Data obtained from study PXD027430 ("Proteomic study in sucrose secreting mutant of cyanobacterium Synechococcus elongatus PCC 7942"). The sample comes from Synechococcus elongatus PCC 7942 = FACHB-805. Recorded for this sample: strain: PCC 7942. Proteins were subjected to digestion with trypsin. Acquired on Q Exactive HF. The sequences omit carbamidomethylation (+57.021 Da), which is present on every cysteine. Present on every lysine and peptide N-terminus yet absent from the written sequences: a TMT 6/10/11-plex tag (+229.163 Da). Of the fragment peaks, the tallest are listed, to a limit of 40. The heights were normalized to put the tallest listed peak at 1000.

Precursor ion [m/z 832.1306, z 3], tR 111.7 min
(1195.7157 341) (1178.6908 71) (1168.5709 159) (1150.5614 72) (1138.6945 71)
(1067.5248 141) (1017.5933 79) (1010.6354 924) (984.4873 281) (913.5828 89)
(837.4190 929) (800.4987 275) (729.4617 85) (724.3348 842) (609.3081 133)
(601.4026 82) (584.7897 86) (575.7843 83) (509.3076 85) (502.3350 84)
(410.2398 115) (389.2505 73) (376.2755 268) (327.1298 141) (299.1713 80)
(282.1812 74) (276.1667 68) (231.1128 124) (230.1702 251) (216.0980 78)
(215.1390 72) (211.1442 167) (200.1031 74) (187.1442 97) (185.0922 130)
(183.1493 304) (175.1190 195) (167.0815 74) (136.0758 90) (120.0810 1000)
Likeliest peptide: TYDDLFTTLGQPIAQVLLTR
Confidence in the match: 99%
Not ruled out: none
Elemental formula: C111[13C]4H185N26[15N]O34; Calculated monoisotopic mass: 2493.3682 Da; Error: +0.7 ppm; Cleavages seen: 15 of 19; Precursor neutral mass: 2493.370 Da; Order not shown by the fragments: T1-D3, T7-L9
Fragment annotation: y1 = 175.1190, y2 = 276.1667, y3 = 389.2505, y4 = 502.3350, y5 = 601.4026, y6 = 729.4617, y7 = 800.4987, y8 = 913.5828, y9 = 1010.6354, y10 = 1138.6945, y11 = 1195.7157, b3 = 609.3081, b4 = 724.3348, b5 = 837.4190, b6 = 984.4873, y11-17 = 1178.6908, b7-18 = 1067.5248, b8-18 = 1168.5709, PI-28 internal = 183.1493, TL-28 internal = 187.1442, AQ internal = 200.1031, PI internal = 211.1442, TL internal = 215.1390, PIA internal = 282.1812, LGQ internal = 299.1713, QPIA internal = 410.2398, PIAQV internal = 509.3076, imm F = 120.0810, imm Y = 136.0758, whole tag = 230.1702